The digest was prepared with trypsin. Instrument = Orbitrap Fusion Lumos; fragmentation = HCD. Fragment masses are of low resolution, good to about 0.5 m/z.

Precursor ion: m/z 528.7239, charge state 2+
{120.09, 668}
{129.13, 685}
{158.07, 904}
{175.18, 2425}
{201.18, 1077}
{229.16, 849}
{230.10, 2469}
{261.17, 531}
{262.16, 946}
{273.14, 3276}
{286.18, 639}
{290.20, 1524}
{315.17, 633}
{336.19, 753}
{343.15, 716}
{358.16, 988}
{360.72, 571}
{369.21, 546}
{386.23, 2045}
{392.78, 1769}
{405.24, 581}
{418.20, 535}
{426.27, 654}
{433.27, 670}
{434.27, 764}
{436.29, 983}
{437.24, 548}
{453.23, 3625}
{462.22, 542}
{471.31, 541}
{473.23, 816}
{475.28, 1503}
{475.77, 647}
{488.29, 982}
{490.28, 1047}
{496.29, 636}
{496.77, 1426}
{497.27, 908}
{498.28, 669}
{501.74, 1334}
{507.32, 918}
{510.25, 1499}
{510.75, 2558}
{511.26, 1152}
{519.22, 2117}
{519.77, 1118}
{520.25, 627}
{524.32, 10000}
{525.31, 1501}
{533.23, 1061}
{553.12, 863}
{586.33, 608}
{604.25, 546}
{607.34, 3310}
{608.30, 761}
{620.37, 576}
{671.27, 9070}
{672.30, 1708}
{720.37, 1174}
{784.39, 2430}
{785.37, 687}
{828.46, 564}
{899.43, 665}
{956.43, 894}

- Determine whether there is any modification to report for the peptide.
  Yes. Mods: carbamylation on the N-terminus and oxidation on M5.

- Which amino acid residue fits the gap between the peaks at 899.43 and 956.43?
  Observed 57.00, residue mass 57.02, matched to glycine (G).

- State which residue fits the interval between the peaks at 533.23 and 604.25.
  Difference 71.02, in line with alanine (A) (residue mass 71.04).

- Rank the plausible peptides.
  [+43.0058]-GGDLM[+15.9949]AYDR (prob. 90%)

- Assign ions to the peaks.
  y1	175.18
y2	290.20
y3	453.23
y4	524.32
y5	671.27
y5 2+	336.19
y6	784.39
y6 2+	392.78
y7	899.43
y8	956.43
b2	158.07
b3	273.14
b4	386.23
b5	533.23
b6	604.25
y3-NH3	436.29
y4-NH3	507.32
b4-NH3	369.21
b6-H2O	586.33
precursor-H2O 2+	519.77
y4 isotope	525.31
y5 isotope	672.30
y6 isotope	785.37

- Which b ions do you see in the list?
  b2, b3, b4, b5 and b6.

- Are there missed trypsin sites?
  Missed cleavages: none.

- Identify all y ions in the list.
  y1, y2, y3, y4, y5, y6, y7 and y8.

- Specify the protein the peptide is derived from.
  Heterogeneous nuclear ribonucleoprotein K (HNRNPK, P61978), residues 317 to 325.